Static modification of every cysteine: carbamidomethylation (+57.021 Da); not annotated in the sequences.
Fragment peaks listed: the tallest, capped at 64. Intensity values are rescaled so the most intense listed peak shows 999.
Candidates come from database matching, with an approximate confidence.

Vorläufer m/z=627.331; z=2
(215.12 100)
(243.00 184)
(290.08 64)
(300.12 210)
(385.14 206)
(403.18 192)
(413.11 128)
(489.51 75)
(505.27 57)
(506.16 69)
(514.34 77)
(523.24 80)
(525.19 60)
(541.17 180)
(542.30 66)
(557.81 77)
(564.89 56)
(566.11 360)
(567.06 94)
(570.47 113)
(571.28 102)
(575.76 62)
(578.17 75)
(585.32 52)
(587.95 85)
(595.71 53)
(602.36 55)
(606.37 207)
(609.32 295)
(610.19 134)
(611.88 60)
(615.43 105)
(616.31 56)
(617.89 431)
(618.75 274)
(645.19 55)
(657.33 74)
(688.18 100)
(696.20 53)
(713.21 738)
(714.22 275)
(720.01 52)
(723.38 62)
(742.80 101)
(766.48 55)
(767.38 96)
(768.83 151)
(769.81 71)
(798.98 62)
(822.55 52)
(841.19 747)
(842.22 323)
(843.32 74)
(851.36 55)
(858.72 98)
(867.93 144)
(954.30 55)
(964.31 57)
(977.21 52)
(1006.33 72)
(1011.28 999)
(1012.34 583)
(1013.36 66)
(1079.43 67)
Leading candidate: LEGLQFYLDR (0.99)
Modifications: none; Formula: C58H88N14O17; Calculated mass: 1252.6452 Da; Intensity explained: 65%; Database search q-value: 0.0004; Neutral mass: 1252.647 Da; Stretches of unproven order: L1-E2
Annotated peaks: 215.12 [a2+] | 243.00 [b2+] | 290.08 [y2+] | 300.12 [b3+] | 385.14 [a4+ or y3-H2O+] | 403.18 [y3+] | 413.11 [b4+] | 506.16 [y8++] | 523.24 [b5-H2O+] | 541.17 [b5+] | 542.30 [b5+ 13C] | 566.11 [y4+] | 567.06 [y4+ 13C] | 617.89 [prec-H2O++] | 688.18 [b6+] | 696.20 [y5-NH3+] | 713.21 [y5+] | 714.22 [y5+ 13C] | 841.19 [y6+] | 842.22 [y6+ 13C] | 851.36 [b7+] | 954.30 [y7+] | 964.31 [b8+] | 1011.28 [y8+] | 1012.34 [y8+ 13C] | 1079.43 [b9+]

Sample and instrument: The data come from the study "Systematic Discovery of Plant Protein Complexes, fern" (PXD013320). Sampled organism(s): Ceratopteris richardii. Recorded for this sample: run type: fraction series; material: frond extract; extract: native extract, size exclusion chromatography. The protease used was trypsin. Analysis was carried out on Orbitrap Fusion. MS2 resolution: low (0.5 m/z tolerance).